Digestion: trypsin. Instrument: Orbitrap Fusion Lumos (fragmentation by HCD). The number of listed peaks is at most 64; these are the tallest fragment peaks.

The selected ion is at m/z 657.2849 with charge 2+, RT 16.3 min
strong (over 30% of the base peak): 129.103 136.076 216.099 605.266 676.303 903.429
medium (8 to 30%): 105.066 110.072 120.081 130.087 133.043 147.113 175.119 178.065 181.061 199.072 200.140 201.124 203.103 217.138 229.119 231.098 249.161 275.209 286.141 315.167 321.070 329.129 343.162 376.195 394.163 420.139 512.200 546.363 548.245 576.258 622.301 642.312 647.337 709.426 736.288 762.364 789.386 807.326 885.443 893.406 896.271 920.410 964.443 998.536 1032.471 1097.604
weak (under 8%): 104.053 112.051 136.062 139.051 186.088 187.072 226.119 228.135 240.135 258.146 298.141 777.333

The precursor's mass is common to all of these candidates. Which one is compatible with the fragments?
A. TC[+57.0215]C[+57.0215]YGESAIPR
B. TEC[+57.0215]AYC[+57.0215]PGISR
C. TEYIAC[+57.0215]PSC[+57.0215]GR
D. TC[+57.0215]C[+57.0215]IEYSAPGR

TEYIAC[+57.0215]PSC[+57.0215]GR, candidate C. The b and y ions that match come to 1 for A, 2 for B, 7 for C and 1 for D.

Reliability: very high
Identified fragments: Imm-C(cam) = 133.043 | Imm-Y = 136.076 | y1+ = 175.119 | a2+ = 203.103 | b2+ = 231.098 | b3+ = 394.163 | y5+ = 576.258 | y6+ = 736.288 | y7+ = 807.326 | y8+ = 920.410
Looks chimeric with: SQVGTMYGTLKK/2 at m/z 656.85, with y1+ = 147.113 | b2+ = 216.099 | y2+ = 275.209 | b3+ = 315.167 | y5+ = 546.363 | y6+ = 709.426 | y9+ = 998.536 | y10+ = 1097.604